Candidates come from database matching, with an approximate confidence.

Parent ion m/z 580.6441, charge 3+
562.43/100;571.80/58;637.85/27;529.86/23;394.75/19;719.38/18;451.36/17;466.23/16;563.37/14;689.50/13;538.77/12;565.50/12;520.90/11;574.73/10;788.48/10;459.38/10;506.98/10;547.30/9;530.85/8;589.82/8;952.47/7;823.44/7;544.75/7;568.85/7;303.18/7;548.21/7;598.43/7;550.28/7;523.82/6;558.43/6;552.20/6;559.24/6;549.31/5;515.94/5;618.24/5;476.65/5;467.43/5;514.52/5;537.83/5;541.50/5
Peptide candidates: {"[+304.2071]-ELAAVEDELYQR": "99%"}
Molecular formula: C70[13C]7H123N17[15N]2O26 | Calculated monoisotopic mass: 1738.9062 Da | Share of listed intensity explained: 32% | Bond coverage: 7 of 11 | Protein: BRD4-interacting chromatin-remodeling complex-associated protein (BICRA, Q9NZM4) | Protein's organism: Homo sapiens
Identified fragments:
b9(2+): 637.85
b5(2+): 394.75
b10(2+): 719.38
y3: 466.23
b4: 689.50
parent-18(3+): 574.73
b5: 788.48
b6(2+): 459.38
b2: 547.30
y7: 952.47
y6: 823.44
y2: 303.18
b3: 618.24
y7(2+): 476.65
y3+i: 467.43

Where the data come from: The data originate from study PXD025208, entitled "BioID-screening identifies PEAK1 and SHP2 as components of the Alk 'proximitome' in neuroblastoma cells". The biological material was derived from Homo sapiens. Proteolysis was carried out with trypsin. The instrument was Orbitrap Fusion Lumos, and the fragmentation method was CID. Fragment tolerance: 0.5 m/z.